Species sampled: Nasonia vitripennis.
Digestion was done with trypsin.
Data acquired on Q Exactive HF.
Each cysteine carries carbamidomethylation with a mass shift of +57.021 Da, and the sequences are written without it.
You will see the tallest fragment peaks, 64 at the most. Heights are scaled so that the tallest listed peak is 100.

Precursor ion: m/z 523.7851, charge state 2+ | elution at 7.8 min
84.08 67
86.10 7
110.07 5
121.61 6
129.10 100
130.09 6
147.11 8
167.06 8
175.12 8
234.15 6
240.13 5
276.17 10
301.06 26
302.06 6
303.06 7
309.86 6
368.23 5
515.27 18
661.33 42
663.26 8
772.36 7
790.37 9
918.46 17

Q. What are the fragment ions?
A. [(129.10, "y1-H2O"), (84.08, "immonium K-NH3"), (661.33, "y6"), (515.27, "precursor-NH3^2+"), (918.46, "y8"), (790.37, "y7"), (147.11, "y1"), (772.36, "y7-H2O"), (234.15, "y2"), (130.09, "y1-NH3"), (368.23, "b3-H2O")]

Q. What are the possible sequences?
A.
1. KKEPGSWSK, 0.99